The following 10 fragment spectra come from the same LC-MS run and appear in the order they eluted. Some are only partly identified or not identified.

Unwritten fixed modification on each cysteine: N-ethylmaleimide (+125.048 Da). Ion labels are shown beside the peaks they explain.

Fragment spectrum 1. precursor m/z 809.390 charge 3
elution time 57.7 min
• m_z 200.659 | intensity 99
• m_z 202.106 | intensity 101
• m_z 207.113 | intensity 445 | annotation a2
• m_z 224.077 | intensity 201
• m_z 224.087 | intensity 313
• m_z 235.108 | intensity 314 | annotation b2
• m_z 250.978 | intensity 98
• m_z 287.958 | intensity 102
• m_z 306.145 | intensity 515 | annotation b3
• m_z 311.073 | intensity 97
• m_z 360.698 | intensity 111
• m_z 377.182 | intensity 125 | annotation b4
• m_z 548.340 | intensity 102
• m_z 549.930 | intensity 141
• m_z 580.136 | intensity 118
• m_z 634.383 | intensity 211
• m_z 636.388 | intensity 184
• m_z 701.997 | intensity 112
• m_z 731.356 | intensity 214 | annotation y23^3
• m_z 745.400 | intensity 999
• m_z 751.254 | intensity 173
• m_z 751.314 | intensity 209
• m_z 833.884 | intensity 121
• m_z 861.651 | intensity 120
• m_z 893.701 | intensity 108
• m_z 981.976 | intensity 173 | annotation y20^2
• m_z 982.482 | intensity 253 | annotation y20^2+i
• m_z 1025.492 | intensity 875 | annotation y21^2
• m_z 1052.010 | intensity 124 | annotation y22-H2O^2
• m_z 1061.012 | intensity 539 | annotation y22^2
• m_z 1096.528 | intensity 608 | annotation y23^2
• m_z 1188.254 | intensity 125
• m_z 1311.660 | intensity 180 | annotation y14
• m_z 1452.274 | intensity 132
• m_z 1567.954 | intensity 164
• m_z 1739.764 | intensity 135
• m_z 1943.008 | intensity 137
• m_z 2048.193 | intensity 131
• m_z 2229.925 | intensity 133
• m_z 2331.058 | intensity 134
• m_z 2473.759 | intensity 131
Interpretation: SFAASTENAHVASGSSSSTSASVRK
How sure: 60%
Competing matches: other 40%

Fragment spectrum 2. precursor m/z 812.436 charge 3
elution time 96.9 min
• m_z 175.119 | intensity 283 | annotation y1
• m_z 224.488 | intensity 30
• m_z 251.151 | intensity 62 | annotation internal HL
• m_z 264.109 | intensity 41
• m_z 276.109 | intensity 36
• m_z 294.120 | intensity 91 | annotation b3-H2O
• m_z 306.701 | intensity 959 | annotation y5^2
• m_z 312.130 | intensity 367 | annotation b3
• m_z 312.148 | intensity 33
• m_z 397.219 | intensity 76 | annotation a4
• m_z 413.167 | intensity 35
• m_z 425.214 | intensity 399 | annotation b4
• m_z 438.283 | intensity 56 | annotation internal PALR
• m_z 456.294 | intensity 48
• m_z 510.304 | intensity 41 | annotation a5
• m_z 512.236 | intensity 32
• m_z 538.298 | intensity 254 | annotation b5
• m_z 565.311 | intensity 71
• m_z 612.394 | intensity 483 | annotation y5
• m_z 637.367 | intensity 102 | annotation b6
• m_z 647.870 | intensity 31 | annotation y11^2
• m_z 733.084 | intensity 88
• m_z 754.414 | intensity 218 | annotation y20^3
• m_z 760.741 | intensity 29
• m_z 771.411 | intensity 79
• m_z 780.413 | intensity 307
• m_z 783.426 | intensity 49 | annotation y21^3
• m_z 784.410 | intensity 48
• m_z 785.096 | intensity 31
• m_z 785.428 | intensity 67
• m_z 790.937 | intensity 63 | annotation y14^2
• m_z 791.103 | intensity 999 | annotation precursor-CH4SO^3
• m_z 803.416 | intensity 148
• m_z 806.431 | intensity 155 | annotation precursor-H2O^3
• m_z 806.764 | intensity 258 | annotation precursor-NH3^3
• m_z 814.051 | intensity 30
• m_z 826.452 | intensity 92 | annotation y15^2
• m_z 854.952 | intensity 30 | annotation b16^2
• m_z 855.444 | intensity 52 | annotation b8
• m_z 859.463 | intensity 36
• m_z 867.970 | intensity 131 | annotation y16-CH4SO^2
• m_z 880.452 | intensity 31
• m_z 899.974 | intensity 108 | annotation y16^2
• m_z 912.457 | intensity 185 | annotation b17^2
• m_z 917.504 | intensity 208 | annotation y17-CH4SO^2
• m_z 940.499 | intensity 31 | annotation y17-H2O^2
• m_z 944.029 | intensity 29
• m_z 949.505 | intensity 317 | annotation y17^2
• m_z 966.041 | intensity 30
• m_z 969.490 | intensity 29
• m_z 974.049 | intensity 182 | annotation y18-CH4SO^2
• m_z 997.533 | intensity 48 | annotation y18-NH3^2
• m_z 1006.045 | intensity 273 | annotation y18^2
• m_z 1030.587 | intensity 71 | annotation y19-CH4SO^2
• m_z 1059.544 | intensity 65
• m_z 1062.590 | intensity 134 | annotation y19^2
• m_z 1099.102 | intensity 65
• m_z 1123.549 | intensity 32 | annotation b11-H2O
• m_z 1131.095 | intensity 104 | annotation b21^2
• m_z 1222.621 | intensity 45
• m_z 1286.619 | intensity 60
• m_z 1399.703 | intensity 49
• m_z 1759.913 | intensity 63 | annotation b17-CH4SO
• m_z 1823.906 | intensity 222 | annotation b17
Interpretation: SSHLIVM[Oxidation]AATNRPNSIDPALRR
How sure: 90%
Molecular formula: C102H175N35O32S; Bonds covered: 12 of 21; Residues whose order the peaks leave open: A9-N11, R12-I16, P18-R21

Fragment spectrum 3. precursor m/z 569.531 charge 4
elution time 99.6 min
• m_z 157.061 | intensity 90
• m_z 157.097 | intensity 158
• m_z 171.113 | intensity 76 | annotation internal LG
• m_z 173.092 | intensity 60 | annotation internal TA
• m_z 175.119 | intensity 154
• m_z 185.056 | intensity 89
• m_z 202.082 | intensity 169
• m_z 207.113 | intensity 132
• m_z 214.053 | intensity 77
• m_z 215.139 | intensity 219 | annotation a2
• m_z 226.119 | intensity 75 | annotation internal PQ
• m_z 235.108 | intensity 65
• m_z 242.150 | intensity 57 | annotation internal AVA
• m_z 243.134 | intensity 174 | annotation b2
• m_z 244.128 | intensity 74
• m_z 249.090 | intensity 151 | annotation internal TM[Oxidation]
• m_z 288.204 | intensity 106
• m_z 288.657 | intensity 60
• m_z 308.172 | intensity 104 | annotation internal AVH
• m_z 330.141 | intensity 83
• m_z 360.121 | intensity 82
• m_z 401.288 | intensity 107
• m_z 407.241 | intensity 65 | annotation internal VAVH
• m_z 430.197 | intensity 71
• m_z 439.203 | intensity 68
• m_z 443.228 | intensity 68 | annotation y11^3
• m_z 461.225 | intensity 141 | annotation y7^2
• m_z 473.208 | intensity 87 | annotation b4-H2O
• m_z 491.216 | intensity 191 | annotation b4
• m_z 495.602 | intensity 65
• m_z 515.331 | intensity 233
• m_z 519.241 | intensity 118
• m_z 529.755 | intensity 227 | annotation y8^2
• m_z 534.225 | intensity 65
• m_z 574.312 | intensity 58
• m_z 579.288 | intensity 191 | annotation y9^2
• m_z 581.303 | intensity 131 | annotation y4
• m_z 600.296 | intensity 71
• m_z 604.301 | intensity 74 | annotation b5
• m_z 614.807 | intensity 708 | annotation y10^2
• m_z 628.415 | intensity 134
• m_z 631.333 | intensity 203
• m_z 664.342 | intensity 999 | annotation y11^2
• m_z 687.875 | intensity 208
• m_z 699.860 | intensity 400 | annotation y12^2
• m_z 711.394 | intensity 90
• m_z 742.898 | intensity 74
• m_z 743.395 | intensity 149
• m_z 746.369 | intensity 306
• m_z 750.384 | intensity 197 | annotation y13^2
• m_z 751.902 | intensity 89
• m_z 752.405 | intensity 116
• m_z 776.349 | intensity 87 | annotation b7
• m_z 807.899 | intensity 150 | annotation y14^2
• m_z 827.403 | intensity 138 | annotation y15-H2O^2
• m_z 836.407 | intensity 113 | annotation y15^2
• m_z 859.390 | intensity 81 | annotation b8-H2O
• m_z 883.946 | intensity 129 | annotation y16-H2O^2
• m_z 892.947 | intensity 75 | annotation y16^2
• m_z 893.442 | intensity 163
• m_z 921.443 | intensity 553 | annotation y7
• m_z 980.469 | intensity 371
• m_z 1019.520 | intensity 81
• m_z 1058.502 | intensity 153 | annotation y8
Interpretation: IETM[Oxidation]LGDTAVAVHPQDDRYK
How sure: 99%
Molecular formula: C97H155N27O34S; Bonds covered: 12 of 19; Residues whose order the peaks leave open: I1-E2, T3-M4, P14-D16, D17-K20
Likely interfering peptide: SNQLNKDEM[Oxidation]LNIIR (3+, m/z 568.63): 175.119 is y1, 202.082 is b2, 288.204 is y2, 330.141 is b3, 401.288 is y3, 515.331 is y4, 628.415 is y5, 1019.520 is y8

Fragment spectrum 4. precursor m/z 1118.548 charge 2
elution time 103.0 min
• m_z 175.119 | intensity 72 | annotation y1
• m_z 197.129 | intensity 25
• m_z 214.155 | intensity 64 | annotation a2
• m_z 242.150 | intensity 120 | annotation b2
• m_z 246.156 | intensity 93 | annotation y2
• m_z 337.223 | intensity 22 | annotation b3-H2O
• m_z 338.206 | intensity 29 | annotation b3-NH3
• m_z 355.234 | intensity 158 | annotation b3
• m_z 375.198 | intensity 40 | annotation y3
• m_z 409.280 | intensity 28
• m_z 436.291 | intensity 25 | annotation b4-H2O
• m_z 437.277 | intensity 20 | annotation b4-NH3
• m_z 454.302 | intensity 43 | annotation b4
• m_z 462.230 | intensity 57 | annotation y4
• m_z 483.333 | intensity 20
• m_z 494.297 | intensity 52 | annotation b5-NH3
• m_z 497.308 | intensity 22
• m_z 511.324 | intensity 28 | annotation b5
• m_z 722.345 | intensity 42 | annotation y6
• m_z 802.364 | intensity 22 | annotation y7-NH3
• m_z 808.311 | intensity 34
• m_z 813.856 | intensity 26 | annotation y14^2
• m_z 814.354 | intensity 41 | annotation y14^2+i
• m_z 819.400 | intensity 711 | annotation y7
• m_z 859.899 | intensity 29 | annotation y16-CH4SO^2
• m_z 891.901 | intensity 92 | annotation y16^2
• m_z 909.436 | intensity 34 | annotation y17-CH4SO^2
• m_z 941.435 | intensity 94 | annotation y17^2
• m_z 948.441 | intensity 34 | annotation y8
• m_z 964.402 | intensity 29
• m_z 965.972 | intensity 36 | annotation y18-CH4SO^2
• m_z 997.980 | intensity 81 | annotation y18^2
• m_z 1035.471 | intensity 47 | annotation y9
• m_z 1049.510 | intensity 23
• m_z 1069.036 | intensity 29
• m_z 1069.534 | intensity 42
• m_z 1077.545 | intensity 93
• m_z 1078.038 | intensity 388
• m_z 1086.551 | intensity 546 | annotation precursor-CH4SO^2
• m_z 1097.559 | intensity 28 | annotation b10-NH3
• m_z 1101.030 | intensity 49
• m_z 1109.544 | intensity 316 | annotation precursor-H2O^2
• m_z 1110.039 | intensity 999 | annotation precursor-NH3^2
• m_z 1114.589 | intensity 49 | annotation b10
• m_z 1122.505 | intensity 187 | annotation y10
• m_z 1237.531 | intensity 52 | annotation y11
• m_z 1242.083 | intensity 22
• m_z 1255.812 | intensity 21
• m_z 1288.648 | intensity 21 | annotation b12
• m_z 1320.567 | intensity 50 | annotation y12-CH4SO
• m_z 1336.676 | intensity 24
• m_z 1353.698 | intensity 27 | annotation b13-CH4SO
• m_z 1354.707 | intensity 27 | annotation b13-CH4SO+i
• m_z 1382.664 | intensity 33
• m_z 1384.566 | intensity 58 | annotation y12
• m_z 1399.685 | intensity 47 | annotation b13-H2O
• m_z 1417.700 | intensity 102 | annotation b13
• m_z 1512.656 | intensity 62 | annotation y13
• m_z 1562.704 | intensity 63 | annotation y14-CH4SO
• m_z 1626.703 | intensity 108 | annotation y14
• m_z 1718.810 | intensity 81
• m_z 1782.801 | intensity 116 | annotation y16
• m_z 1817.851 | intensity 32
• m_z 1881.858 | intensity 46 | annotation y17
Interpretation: QLIVGVNKM[Oxidation]DSSEPPYSEAR
How sure: 99%
Molecular formula: C95H154N26O34S; Bonds covered: 17 of 19; Residues whose order the peaks leave open: Q1-L2, P15-Y16

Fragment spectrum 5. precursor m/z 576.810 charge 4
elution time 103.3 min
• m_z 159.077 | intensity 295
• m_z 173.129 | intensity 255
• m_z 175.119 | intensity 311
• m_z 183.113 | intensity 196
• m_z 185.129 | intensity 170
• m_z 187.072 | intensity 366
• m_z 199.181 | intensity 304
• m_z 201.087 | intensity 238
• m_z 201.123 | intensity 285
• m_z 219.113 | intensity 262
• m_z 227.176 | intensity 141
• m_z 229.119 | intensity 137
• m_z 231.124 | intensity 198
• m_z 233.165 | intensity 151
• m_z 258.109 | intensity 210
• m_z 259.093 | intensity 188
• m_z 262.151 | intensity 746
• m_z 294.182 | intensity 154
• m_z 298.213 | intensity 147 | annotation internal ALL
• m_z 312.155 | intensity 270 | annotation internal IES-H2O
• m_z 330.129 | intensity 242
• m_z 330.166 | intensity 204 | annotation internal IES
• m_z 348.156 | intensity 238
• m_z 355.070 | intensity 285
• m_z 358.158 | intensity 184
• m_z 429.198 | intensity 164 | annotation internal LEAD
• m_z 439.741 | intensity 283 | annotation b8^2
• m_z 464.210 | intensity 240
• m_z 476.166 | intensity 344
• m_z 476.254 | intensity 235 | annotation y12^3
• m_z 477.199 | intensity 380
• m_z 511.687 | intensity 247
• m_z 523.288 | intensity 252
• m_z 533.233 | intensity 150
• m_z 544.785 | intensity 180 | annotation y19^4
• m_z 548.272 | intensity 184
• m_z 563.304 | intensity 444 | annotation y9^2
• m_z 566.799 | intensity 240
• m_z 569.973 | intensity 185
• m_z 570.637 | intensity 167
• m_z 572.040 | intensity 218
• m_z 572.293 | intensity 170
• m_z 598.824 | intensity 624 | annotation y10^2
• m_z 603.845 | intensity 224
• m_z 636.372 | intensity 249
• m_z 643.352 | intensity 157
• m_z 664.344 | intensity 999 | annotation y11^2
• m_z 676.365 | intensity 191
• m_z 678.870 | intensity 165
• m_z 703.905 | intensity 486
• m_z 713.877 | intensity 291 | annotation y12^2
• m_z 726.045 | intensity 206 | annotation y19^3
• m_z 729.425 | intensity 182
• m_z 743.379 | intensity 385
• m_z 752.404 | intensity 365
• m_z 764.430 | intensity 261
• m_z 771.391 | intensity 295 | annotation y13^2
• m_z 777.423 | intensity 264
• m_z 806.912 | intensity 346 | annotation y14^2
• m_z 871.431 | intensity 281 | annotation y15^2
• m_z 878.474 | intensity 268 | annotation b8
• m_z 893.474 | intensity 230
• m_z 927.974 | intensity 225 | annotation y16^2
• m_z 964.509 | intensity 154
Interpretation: KHALLEADVMAHQDRIESIK
How sure: 90%
Molecular formula: C99H166N30O31S; Bonds covered: 9 of 19; Residues whose order the peaks leave open: H2-L4, H12-K20
Likely interfering peptide: DAAEQLTQFK (2+, m/z 575.79): 187.072 is b2, 258.109 is b3, 294.182 is y2, 523.288 is y4, 636.372 is y5, 764.430 is y6, 893.474 is y7, 964.509 is y8

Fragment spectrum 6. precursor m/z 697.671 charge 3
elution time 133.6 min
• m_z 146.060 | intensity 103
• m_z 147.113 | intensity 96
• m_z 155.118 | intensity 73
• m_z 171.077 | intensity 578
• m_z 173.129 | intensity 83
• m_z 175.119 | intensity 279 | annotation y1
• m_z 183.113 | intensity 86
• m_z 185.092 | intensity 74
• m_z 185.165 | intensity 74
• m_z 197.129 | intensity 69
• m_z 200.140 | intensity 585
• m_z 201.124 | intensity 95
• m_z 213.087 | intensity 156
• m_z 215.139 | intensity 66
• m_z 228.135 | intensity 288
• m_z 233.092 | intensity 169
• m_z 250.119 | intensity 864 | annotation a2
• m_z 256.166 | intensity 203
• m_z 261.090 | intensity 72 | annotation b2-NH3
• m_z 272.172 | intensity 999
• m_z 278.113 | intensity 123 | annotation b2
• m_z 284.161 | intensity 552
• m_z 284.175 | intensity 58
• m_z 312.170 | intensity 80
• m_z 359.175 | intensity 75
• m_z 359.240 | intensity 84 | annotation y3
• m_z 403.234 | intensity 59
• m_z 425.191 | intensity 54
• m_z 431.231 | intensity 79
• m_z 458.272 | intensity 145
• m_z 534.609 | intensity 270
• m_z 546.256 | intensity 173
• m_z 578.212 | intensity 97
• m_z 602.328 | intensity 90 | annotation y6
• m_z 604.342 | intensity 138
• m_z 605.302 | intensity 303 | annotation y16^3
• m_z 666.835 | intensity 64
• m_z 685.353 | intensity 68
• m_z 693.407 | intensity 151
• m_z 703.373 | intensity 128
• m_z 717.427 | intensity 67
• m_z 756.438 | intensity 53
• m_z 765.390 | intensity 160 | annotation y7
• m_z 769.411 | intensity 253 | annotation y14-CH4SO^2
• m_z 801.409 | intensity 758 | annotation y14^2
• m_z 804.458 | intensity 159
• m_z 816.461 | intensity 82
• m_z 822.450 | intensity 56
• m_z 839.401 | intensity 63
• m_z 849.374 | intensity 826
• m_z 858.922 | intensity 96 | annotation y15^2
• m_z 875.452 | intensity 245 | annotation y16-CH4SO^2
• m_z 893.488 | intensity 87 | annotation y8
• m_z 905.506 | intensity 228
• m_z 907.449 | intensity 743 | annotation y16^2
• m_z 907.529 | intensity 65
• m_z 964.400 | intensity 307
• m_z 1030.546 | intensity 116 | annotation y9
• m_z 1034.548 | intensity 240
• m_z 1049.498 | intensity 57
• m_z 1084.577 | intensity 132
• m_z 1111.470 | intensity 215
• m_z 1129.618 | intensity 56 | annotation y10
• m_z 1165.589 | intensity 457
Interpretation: NYPDPM[Oxidation]EVVHKYGADALR
How sure: 99%
Molecular formula: C92H139N25O29S; Bonds covered: 10 of 17; Residues whose order the peaks leave open: N1-Y2, P5-V8, G13-D15, A16-L17

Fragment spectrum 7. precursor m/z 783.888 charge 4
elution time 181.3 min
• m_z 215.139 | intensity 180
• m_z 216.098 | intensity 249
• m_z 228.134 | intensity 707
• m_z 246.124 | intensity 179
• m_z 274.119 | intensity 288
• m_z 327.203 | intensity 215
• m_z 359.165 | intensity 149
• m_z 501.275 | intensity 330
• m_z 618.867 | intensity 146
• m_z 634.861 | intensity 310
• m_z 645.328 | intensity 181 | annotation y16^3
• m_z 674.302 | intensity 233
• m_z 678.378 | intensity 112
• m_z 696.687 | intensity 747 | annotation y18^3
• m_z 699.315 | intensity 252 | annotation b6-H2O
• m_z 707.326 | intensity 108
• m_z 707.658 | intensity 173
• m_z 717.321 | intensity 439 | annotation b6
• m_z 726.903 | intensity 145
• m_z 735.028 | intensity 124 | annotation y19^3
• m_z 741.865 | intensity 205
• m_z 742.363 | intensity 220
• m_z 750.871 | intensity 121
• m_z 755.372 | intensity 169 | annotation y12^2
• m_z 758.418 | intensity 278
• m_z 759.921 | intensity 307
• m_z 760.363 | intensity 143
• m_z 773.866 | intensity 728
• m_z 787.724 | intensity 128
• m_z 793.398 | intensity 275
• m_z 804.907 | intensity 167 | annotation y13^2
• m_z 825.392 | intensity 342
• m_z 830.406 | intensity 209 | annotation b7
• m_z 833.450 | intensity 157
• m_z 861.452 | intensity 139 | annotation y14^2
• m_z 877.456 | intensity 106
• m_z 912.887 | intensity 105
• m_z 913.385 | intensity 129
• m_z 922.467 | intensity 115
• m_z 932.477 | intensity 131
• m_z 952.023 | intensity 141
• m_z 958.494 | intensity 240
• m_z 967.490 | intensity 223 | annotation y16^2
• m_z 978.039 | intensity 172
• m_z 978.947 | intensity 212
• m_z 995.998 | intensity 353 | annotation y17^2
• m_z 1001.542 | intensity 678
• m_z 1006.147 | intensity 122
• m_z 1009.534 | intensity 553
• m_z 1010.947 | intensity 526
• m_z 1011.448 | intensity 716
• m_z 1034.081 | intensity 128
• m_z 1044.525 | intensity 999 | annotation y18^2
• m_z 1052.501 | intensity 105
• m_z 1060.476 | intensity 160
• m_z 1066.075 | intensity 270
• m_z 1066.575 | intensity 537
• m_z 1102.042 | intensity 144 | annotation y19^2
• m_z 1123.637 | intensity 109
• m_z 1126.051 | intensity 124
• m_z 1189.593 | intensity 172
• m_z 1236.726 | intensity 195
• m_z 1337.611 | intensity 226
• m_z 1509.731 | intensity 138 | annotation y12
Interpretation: EQLM[Oxidation]QALVDPGPDLVVCDEGHLLKNEK at M+1
How sure: 90%
Molecular formula: C135H219N35O46S2; Bonds covered: 9 of 26; Residues whose order the peaks leave open: E1-A6, P12-D13, V16-K27

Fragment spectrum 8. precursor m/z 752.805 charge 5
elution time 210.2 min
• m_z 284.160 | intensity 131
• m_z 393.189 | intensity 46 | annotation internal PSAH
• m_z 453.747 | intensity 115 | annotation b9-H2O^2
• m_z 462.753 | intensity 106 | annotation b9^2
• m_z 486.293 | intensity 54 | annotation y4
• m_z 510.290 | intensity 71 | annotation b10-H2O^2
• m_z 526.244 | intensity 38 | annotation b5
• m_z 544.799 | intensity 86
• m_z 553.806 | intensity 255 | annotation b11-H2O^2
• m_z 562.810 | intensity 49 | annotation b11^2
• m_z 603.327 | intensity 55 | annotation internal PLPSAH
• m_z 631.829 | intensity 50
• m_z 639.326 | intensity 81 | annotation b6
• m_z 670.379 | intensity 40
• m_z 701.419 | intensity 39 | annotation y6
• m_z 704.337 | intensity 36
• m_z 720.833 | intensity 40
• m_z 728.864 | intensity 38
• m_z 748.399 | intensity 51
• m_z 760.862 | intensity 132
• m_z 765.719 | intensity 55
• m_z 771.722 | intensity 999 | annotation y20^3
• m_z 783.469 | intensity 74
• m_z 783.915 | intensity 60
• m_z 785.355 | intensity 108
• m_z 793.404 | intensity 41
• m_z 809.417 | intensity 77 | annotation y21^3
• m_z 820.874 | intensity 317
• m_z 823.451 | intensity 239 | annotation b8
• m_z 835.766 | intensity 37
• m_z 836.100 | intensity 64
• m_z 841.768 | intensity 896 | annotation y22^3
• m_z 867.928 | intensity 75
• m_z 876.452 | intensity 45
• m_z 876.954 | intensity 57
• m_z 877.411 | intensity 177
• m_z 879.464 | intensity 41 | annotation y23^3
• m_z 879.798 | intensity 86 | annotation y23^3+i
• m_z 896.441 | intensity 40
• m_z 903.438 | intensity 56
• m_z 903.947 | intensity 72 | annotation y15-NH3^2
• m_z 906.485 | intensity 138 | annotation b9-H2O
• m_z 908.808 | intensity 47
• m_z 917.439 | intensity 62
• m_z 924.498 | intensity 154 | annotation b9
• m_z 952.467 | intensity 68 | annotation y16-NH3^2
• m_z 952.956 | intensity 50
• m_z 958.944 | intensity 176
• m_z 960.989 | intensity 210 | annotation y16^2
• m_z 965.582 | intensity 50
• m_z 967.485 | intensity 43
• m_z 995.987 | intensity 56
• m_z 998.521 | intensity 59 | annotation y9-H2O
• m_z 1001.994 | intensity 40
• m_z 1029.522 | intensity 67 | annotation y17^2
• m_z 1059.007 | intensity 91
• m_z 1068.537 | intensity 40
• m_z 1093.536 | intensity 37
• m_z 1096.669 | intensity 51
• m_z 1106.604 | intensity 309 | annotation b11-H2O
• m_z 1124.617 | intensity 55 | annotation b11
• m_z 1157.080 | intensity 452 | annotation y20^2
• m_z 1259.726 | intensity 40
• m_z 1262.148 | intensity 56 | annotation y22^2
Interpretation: M[Oxidation]AAHVLLATLSIPLPSAHPEFDRFIEADKSPLEK
How sure: 90%
Molecular formula: C171H271N43O50S; Bonds covered: 12 of 33; Residues whose order the peaks leave open: M1-V5, L7-A8, L10-S11, P15-A17, P19-D28, K29-S30, P31-K34

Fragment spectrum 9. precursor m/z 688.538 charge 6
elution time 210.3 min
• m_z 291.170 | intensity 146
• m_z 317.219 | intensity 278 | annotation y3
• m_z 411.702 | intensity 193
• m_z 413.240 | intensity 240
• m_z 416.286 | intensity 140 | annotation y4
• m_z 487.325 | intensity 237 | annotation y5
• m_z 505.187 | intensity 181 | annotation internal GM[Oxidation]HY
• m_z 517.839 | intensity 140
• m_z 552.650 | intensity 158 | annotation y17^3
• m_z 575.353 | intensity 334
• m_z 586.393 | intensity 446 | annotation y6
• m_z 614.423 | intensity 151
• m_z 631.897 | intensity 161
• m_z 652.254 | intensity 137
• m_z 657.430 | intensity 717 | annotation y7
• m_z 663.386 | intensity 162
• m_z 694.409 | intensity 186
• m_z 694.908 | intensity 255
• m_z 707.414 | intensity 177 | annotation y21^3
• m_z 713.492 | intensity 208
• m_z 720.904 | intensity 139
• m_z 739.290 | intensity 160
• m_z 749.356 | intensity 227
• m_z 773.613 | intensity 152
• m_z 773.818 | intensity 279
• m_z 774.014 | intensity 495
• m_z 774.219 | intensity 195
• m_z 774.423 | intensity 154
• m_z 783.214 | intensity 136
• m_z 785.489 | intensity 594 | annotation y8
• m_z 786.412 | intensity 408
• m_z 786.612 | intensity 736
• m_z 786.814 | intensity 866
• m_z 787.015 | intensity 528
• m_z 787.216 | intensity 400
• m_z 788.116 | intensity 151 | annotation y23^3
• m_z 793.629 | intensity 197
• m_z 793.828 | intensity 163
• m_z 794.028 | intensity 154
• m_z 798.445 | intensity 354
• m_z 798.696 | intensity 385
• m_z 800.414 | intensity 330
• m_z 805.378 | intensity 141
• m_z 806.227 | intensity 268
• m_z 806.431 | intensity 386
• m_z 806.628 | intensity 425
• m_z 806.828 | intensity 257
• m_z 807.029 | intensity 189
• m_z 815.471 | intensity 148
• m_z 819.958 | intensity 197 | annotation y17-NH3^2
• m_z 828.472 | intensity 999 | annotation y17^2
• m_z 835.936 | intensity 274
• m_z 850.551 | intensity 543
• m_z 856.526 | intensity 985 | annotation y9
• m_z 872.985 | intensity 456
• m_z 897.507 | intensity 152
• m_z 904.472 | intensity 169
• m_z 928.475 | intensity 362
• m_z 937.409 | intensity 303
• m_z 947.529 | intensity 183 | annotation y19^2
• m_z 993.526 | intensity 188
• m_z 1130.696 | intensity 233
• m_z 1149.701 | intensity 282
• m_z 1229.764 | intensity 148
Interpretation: VVGM[Oxidation]HYFSPVDKM[Oxidation]QLLEIITHPGTSKDTIAQAVAVGLK
How sure: 90%
Molecular formula: C185H301N47O55S2; Bonds covered: 11 of 37; Residues whose order the peaks leave open: V1-L15, L16-E17, T20-H21, P22-I29, G36-K38
Likely interfering peptide: LLDALHVVLGVVK (2+, m/z 688.44): 413.240 is b4, 614.423 is y6, 663.386 is b6, 713.492 is y7, 850.551 is y8, 1130.696 is b11, 1149.701 is y11, 1229.764 is b12

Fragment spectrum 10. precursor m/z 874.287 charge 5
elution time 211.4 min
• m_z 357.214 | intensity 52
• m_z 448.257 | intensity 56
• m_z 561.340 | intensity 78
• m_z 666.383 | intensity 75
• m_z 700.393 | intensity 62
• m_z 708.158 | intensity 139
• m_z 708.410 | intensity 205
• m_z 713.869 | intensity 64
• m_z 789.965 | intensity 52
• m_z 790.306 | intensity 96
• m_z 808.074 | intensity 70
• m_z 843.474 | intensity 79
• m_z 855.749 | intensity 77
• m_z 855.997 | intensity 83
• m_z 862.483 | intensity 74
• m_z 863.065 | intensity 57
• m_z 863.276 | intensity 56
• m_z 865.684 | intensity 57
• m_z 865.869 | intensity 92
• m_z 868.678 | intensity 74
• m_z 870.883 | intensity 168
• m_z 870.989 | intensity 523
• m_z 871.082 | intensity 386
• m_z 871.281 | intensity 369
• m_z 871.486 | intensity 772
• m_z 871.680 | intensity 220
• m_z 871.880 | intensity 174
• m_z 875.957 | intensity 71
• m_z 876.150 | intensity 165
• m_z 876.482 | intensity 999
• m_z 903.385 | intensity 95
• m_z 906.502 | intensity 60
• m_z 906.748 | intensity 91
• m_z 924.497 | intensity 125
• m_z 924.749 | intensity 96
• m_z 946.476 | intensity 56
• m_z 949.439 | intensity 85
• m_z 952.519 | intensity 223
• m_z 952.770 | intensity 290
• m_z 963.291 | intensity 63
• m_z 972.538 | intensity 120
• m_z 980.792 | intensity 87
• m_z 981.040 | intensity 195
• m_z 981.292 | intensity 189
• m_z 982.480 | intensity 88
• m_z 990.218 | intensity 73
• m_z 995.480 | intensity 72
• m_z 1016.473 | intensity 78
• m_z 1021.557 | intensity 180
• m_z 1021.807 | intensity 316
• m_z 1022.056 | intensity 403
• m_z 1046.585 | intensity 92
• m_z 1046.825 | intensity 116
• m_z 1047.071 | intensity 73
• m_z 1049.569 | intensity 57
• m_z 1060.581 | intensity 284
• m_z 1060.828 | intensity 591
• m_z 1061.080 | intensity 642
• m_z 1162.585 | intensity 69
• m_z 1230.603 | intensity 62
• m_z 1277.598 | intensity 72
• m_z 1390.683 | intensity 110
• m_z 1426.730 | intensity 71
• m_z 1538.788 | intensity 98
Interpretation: unassigned

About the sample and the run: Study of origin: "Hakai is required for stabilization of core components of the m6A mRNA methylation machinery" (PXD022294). The sample derives from Drosophila melanogaster. Conditions of this sample: strain: S2R+; material: cells; genotype: control knockdown (lacZ dsRNA). Protein digestion was performed with trypsin. Instrument: Q Exactive Plus (fragmentation by HCD).